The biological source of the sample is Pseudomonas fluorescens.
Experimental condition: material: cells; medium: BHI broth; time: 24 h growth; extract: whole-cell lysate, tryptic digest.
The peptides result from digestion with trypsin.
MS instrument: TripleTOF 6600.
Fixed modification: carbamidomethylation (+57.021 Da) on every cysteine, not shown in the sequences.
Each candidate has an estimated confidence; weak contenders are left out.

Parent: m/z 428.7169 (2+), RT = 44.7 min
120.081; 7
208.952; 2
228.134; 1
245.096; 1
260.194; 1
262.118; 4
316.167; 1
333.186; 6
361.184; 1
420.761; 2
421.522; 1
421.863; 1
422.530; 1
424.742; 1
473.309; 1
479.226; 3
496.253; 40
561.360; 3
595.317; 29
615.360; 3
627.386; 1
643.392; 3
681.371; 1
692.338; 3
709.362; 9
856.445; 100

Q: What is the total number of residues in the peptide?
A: Length: 7 residues.

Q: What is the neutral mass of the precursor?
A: Neutral mass = 2 × (m/z − 1.00728) = 855.419 Da.

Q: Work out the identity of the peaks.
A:
mz,ion
120.081,immonium F
245.096,b(2)-17
262.118,b(2)
333.186,y(3)
361.184,b(3)
479.226,y(4)-17
496.253,y(4)
595.317,y(5)
692.338,y(6)-17
709.362,y(6)

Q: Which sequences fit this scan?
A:
- FNVYSAR: 99%

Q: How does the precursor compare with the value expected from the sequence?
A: We calculate m/z 428.7192, so the error is -5.4 ppm.

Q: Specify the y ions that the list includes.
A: y3, y4, y5 and y6.

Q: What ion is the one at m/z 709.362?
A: At m/z 709.362 the ion is y(6), which denotes the last 6 residues (NVYSAR), charge 1+.